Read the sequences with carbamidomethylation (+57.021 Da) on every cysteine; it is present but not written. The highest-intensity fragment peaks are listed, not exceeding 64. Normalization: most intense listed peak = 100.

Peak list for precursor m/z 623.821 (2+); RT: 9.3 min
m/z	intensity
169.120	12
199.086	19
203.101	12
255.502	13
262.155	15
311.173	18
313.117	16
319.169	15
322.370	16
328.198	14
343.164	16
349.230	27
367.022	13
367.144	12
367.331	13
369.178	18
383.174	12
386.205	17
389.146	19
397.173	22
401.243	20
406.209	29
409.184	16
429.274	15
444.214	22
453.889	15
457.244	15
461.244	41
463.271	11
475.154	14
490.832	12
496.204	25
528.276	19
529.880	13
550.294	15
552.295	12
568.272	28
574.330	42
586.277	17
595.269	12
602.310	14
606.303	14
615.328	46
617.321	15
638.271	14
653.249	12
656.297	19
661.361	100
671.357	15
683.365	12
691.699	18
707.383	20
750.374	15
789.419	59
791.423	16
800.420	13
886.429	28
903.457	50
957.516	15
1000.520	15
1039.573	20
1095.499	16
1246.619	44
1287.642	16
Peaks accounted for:
262.155: y_2
461.244: y_4
574.330: y_5
661.361: y_6
789.419: y_7
903.457: y_8
586.277: b_5
444.214: y_4-NH3
386.205: y_7-H2O++
886.429: y_8-NH3
550.294: y_10-H2O++
568.272: b_5-H2O
656.297: b_6-NH3
203.101: a_2
ID: ETLNQSLQASR (prob. 99%)
Modified residues: none
Elemental formula: C50H87N17O20
Monoisotopic mass: 1245.6313 Da
Bonds covered: 6 of 10
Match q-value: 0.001
Measured neutral mass: 1245.627 Da
Order not fixed by the main ion series: E1-L3, Q8-A9, S10-R11

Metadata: Source organism: Halobacterium salinarum NRC-1. Experimental condition: strain: NRC-1; material: cell envelope extract; extract: cell envelope proteins, tryptic digest. Cleavage enzyme: trypsin. Instrument for these spectra: maXis.